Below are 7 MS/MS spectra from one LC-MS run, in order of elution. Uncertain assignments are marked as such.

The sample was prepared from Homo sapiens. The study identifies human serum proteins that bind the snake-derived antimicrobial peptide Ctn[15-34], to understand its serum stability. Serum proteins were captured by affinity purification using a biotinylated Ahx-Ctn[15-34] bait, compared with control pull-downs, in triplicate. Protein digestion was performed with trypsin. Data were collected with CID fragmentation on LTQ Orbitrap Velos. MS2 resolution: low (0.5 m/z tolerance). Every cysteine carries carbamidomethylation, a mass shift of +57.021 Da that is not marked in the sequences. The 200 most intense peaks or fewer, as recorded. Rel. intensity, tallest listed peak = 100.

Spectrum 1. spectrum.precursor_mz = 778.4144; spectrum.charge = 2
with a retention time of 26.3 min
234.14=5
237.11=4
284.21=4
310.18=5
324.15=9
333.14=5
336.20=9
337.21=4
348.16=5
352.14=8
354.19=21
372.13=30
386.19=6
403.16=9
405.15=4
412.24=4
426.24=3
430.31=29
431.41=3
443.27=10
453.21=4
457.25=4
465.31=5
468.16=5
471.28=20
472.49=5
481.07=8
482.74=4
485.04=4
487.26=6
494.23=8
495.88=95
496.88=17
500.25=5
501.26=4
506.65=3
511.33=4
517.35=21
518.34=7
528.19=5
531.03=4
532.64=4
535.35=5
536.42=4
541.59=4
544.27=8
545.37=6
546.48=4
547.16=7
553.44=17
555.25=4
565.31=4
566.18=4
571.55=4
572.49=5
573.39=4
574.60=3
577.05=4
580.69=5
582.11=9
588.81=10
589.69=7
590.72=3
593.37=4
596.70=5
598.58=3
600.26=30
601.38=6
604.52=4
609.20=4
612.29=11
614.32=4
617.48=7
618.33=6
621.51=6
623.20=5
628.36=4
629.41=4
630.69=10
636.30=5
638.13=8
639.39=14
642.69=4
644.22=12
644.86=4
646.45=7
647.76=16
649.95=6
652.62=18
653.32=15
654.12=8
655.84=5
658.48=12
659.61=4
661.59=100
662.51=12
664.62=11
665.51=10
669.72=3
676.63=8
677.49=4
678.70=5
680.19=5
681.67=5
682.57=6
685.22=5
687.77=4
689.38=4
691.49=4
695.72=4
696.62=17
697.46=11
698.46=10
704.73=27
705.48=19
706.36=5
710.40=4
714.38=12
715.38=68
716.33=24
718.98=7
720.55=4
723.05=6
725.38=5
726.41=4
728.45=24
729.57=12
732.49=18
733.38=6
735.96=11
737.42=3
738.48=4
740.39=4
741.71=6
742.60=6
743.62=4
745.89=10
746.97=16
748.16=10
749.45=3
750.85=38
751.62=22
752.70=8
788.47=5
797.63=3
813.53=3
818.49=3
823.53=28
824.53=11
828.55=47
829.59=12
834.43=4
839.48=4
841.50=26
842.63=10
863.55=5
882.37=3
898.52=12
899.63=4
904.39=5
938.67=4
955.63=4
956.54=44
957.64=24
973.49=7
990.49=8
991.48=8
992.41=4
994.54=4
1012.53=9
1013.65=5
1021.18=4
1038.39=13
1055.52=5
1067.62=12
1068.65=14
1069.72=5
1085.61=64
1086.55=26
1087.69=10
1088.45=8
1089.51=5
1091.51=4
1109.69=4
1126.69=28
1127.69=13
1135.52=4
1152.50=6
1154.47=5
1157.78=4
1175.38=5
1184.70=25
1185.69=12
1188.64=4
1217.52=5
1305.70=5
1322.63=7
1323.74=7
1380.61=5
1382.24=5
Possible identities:
  FSHVEKLGNNPVSK: 99%
Assignments:
- 661.59: y12^2
- 715.38: y7
- 1085.61: y10
- 828.55: y8
- 956.54: y9
- 372.13: b3
- 600.26: b5
- 430.31: y4
- 1126.69: b10
- 823.53: b7-H2O
- 841.50: b7
- 1086.55: y10 isotope
- 1184.70: y11
- 957.64: y9 isotope
- 716.33: y7 isotope
- 728.45: b6
- 354.19: b3-H2O
- 471.28: b4
- 1068.65: y10-NH3
- 1127.69: b10 isotope
- 829.59: y8 isotope
- 729.57: b6 isotope
- 1185.69: y11 isotope
- 658.48: y6
- 1067.62: y10-H2O
- 898.52: b8
- 824.53: b7-H2O isotope
- 443.27: a4
- 842.63: b7 isotope
- 1012.53: b9
- 544.27: y5
- 1323.74: b12 isotope
- 1322.63: b12
- 601.38: b5 isotope
- 1305.70: b12-NH3
- 234.14: y2
- 1069.72: y10-NH3 isotope
- 1013.65: b9 isotope
- 710.40: b6-H2O
- 899.63: b8 isotope
- 453.21: b4-H2O
- 994.54: b9-H2O
- 659.61: y6 isotope
- 431.41: y4 isotope

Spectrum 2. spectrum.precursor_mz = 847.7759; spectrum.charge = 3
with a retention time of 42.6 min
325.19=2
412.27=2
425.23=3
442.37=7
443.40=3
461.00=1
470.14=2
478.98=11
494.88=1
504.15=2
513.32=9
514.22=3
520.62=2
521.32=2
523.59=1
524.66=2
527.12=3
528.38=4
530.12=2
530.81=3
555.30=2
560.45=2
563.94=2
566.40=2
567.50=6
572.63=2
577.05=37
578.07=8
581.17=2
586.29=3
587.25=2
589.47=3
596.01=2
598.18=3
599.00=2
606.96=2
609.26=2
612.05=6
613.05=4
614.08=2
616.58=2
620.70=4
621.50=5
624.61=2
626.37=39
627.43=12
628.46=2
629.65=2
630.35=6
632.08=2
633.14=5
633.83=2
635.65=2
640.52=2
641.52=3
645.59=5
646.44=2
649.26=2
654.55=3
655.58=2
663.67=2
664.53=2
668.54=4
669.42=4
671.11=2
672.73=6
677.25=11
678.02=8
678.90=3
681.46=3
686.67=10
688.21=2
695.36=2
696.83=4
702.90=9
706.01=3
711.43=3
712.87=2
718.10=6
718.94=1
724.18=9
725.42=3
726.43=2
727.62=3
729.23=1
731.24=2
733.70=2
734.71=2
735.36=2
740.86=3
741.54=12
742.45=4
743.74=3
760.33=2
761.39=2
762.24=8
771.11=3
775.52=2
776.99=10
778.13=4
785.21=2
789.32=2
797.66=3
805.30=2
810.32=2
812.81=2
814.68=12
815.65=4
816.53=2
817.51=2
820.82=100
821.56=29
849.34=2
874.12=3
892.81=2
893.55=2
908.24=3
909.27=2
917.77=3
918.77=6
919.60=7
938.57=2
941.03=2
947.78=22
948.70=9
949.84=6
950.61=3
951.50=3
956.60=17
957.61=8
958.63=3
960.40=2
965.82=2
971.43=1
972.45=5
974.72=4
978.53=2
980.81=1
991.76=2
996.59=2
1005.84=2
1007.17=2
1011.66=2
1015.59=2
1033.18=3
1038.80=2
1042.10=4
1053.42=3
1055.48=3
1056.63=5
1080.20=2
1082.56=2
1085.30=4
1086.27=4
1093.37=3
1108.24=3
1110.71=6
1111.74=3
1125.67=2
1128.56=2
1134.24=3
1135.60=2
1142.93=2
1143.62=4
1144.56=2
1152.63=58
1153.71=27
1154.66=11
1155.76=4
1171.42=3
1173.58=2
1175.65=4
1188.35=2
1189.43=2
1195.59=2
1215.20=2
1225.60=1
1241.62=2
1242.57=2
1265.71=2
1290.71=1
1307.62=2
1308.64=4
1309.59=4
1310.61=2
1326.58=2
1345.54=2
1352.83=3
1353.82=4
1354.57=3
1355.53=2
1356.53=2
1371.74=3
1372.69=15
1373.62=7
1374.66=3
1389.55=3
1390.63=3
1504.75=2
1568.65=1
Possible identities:
  QEDM[Oxidation]KGHFSISIPVKSDIAPVAR: 99%
Assignments:
- 1152.63: y11
- 626.37: y6
- 577.05: y11^2
- 1153.71: y11 isotope
- 947.78: y18^2
- 956.60: y9
- 627.43: y6 isotope
- 741.54: y7
- 478.98: y9^2
- 686.67: b12-H2O^2 or b12-NH3^2
- 776.99: y15^2
- 513.32: y5
- 957.61: y9 isotope
- 442.37: y4
- 742.45: y7 isotope
- 514.22: y5 isotope
- 1352.83: y13
- 443.40: y4 isotope
- 1265.71: y12

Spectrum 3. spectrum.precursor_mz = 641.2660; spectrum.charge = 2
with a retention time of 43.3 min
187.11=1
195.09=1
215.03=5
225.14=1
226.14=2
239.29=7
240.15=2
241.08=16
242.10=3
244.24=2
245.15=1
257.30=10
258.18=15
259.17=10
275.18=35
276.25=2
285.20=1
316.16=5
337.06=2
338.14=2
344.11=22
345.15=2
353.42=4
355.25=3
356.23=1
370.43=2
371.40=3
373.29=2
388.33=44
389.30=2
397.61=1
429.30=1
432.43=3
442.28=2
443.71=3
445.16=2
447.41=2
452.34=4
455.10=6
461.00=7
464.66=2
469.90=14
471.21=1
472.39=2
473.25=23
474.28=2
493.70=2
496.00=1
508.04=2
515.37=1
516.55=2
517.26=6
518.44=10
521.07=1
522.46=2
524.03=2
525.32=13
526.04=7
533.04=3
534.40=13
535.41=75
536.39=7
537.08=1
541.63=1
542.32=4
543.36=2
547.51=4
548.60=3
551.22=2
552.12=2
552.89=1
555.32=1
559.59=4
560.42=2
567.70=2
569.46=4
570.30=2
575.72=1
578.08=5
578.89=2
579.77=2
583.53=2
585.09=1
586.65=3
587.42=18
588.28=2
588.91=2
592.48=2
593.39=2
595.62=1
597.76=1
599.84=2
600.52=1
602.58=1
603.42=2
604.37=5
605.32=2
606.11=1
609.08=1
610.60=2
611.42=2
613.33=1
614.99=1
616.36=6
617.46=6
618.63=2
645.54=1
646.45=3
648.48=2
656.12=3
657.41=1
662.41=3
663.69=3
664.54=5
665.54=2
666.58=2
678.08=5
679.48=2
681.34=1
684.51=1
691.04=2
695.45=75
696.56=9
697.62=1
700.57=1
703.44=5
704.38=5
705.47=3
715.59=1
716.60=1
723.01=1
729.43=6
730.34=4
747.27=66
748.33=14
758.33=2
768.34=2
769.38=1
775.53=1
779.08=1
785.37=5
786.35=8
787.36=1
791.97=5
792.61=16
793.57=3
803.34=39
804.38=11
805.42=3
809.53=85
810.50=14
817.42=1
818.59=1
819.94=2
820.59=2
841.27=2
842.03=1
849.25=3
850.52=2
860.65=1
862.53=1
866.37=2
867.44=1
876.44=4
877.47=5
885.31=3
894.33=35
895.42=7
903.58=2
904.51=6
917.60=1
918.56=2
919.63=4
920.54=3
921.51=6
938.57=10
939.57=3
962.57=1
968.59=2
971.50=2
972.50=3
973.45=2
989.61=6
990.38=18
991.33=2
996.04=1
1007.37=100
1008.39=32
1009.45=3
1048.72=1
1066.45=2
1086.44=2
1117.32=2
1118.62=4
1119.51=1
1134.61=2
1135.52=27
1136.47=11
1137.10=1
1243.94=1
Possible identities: no confident match

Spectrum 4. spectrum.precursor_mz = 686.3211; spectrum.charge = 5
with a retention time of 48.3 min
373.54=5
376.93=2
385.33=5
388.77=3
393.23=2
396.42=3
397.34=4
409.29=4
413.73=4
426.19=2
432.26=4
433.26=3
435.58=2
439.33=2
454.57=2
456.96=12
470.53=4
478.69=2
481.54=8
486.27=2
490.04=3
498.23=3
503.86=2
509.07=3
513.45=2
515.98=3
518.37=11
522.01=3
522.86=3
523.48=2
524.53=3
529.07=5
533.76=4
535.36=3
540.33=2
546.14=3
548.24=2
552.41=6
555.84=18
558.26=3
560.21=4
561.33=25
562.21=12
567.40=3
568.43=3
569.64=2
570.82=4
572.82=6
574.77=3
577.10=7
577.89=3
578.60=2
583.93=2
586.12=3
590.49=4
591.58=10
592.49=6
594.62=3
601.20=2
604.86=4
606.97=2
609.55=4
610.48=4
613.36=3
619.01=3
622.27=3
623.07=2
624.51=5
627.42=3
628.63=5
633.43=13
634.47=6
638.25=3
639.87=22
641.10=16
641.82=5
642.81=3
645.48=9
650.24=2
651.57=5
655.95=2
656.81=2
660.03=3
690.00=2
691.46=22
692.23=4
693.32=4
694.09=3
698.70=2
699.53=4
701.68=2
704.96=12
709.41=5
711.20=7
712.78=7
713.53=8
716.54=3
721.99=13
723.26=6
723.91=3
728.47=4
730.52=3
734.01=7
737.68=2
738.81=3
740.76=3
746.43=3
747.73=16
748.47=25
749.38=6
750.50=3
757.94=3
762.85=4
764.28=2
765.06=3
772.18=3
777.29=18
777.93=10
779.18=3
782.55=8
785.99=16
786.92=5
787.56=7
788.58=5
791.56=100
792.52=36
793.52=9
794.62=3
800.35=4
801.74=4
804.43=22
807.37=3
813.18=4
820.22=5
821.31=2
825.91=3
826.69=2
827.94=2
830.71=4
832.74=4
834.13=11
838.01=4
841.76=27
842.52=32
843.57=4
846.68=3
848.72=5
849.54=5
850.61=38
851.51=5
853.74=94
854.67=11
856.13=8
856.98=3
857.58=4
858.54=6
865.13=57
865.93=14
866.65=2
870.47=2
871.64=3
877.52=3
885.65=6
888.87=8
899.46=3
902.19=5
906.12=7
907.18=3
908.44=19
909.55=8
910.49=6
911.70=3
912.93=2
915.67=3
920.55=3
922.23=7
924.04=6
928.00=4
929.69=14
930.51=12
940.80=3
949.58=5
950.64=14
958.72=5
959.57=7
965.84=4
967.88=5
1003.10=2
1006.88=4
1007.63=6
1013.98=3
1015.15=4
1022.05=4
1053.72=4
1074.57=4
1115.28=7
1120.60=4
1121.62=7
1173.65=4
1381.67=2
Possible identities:
  QSSFKADVQAHGEGQEFSITCLVDEEEMKK: 99%
Assignments:
- 791.56: y13^2
- 865.13: y14^2
- 850.61: b16^2
- 691.46: y11^2
- 908.44: y7
- 785.99: b15^2
- 929.69: y15^2
- 721.99: b14^2
- 645.48: b18^3
- 909.55: y7 isotope
- 1120.60: y9
- 535.36: y4

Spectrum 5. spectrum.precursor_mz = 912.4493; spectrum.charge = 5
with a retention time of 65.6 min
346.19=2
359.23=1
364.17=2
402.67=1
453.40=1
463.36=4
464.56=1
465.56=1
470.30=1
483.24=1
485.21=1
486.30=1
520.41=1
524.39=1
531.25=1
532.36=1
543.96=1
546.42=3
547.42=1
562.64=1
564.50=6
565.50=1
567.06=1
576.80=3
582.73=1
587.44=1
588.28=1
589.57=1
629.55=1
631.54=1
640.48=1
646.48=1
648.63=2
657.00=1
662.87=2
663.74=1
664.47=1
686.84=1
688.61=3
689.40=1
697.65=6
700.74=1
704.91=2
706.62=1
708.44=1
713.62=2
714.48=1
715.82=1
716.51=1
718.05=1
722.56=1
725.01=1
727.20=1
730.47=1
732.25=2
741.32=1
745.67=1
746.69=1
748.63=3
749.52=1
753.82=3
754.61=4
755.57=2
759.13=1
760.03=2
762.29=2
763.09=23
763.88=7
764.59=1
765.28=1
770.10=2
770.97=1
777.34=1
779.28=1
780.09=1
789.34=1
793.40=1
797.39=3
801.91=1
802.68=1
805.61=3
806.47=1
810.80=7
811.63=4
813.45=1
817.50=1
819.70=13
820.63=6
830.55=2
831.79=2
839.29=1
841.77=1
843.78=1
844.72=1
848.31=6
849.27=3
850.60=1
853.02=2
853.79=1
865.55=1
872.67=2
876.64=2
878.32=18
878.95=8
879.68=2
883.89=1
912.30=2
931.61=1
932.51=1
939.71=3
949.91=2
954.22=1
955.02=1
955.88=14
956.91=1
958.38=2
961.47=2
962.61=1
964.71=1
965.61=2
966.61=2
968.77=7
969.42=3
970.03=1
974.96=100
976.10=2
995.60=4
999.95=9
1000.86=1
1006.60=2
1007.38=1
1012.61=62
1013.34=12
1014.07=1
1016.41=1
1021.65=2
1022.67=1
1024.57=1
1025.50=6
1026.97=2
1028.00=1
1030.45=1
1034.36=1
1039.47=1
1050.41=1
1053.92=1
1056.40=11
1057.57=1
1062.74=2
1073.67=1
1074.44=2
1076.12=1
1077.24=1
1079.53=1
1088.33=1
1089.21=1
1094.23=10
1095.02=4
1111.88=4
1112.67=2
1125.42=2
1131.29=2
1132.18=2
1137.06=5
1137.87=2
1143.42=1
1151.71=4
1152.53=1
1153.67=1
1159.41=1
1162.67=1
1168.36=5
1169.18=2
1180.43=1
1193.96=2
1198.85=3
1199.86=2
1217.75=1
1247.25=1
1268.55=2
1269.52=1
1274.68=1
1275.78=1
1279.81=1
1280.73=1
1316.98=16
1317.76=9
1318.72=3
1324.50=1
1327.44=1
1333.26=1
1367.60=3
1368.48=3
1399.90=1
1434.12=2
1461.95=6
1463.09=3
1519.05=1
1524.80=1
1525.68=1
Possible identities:
  HLIVTPSGCGEQNMIGMTPTVIAVHYLDETEQWEKFGLEK: 99%
Assignments:
- 974.96: y25^3
- 763.09: b14^2
- 878.32: y22^3
- 1316.98: y22^2
- 955.88: y24^3
- 819.70: b15^2 or y13^2
- 1094.23: y28^3
- 564.50: b5
- 463.36: b4
- 1151.71: b11
- 805.61: b8
- 546.42: b5-H2O
- 748.63: b7
- 346.19: b3-H2O
- 1152.53: b11 isotope
- 565.50: b5 isotope
- 547.42: b5-H2O isotope
- 806.47: b8 isotope
- 749.52: b7 isotope
- 464.56: b4 isotope

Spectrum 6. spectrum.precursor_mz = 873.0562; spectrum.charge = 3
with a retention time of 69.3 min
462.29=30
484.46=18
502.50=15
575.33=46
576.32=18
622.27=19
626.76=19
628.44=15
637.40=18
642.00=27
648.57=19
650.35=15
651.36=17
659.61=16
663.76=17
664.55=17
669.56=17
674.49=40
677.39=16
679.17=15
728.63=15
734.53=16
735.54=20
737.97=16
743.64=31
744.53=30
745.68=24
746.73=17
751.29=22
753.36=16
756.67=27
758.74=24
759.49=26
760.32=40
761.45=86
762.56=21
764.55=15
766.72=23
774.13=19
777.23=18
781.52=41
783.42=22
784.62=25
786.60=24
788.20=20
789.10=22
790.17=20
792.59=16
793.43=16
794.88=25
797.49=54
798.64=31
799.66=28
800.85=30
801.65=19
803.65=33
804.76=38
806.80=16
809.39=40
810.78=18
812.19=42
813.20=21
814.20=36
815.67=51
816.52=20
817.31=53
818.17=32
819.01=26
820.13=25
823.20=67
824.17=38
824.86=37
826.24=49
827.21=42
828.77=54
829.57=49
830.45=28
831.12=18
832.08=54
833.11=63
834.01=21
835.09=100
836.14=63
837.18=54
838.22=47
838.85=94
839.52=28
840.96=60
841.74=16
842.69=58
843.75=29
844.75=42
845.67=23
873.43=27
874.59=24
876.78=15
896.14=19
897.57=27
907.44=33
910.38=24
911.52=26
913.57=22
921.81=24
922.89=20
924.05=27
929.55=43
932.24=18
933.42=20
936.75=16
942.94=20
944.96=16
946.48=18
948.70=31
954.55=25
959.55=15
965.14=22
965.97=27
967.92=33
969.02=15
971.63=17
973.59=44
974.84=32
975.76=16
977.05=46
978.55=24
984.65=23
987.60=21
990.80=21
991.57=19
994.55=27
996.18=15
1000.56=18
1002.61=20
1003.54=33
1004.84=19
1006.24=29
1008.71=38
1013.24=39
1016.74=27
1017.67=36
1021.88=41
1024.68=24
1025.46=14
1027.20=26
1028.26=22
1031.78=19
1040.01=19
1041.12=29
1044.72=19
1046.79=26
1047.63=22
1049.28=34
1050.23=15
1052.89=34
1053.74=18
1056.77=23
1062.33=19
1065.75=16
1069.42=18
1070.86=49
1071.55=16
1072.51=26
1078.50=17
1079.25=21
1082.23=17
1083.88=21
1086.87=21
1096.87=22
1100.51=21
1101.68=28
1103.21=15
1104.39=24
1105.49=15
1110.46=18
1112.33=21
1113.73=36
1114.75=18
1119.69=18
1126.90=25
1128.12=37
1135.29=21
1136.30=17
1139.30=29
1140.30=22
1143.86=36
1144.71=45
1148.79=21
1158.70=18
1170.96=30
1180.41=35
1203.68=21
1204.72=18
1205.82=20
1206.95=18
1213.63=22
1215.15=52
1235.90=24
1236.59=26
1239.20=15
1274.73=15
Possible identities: no peptide assigned

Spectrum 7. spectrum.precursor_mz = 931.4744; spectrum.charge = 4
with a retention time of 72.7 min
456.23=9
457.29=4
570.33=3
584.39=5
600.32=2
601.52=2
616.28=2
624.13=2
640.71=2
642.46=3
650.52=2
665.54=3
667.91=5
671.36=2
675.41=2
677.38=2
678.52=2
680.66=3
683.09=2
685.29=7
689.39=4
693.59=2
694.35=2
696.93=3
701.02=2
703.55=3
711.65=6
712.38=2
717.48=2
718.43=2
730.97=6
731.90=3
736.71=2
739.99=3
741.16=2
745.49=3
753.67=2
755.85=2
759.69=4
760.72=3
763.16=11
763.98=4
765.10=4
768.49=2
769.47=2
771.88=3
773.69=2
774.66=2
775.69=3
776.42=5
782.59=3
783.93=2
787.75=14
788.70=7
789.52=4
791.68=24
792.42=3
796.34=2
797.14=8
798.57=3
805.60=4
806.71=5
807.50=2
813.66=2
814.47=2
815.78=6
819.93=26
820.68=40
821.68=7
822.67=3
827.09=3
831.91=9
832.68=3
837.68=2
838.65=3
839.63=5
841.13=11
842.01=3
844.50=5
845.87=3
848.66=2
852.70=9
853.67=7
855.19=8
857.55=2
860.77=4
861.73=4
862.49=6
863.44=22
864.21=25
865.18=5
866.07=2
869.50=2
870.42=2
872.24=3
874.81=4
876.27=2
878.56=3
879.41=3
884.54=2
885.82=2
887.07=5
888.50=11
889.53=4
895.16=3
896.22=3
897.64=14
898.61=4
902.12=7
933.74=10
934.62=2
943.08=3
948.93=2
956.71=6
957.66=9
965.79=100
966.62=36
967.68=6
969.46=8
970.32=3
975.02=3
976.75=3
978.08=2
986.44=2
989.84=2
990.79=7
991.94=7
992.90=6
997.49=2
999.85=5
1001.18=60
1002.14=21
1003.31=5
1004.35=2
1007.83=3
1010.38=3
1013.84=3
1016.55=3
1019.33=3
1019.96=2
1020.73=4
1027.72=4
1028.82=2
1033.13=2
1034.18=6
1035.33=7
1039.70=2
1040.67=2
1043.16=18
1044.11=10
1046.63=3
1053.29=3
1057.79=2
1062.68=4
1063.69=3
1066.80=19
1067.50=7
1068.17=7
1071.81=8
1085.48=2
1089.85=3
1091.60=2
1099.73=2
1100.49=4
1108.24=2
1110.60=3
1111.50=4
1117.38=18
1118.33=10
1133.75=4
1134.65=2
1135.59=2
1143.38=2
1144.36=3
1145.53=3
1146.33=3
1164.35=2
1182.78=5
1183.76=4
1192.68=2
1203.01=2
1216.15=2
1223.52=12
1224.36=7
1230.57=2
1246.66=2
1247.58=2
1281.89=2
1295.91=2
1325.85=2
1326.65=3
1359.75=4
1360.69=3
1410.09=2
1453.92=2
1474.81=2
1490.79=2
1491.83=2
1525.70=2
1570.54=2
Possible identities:
  GRDGAIDLGYDLLMTMAGM[Oxidation]SGGPM[Oxidation]GLAISAALKPALR: 80%
  GRDGAIDLGYDLLMTM[Oxidation]AGMSGGPM[Oxidation]GLAISAALKPALR: 15%
Too few site-determining ions to place the modification firmly.
Assignments (best match):
- 965.79: y20^2
- 1001.18: y21^2
- 819.93: y17^2
- 791.68: y16^2
- 863.44: y18^2
- 1066.80: y22^2
- 1117.38: y23^2
- 1043.16: b20^2
- 897.64: b17^2
- 1223.52: y12
- 763.16: y15^2
- 456.23: y4
- 1224.36: y12 isotope
- 685.29: b7
- 839.63: y8
- 584.39: y5
- 1359.75: b13
- 1360.69: b13 isotope
- 570.33: b6
- 1246.66: b12
- 1491.83: b14 isotope
- 1490.79: b14
- 1039.70: y10
- 768.49: y7